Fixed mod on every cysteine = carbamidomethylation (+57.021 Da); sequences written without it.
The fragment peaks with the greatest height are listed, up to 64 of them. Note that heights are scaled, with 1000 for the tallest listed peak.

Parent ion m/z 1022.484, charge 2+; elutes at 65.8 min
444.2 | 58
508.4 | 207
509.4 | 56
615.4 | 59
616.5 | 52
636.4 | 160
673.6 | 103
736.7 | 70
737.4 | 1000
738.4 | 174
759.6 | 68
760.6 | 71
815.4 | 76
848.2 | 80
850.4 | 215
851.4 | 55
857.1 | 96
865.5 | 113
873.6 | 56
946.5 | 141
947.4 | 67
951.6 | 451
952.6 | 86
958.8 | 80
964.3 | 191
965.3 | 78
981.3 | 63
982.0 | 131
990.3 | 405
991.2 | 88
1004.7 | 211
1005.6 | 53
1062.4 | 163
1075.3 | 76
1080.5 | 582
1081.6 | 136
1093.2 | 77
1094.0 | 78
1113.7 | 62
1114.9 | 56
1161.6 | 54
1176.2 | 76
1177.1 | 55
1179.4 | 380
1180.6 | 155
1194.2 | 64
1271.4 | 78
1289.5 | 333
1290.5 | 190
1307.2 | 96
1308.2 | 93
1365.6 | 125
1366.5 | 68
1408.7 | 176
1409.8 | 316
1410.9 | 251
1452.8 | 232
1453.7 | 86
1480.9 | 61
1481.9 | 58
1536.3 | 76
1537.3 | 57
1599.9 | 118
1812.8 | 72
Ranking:
- MSLIM[+15.9949]SWVETITQEM[+15.9949]GR, probability 0.95
Modified residues: oxidation on M5 and oxidation on M15
Molecular formula: C86H142N22O29S3
Bonds covered: 12 of 16
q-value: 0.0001
Residues whose order the peaks leave open: M1-L3, E14-M15, G16-R17
Fragment matches:
508.4 y4
509.4 y4 13C
636.4 y5
737.4 y6
738.4 y6 13C
850.4 y7
851.4 y7 13C
857.1 y14++
865.5 b7
946.5 b8-H2O
947.4 b8-H2O 13C
951.6 y8
952.6 y8 13C
964.3 b8
965.3 b8 13C
1075.3 b9-H2O
1080.5 y9
1081.6 y9 13C
1161.6 y10-H2O
1179.4 y10
1180.6 y10 13C
1289.5 b11-H2O
1290.5 b11-H2O 13C
1365.6 y11
1366.5 y11 13C
1408.7 b12
1452.8 y12
1453.7 y12 13C
1599.9 y13
1812.8 b15

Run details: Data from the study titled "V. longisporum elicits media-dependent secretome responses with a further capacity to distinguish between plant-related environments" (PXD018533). This one is from Verticillium longisporum. Conditions of this sample: strain: Vl43; material: culture supernatant (exoproteome); medium: simulated xylem medium; time: 4 days in test medium after 4 days pre-culture. The digesting enzyme was trypsin. Instrument used: LTQ Orbitrap Velos. Fragmentation used: CID. Fragment masses are of low resolution, good to about 0.5 m/z.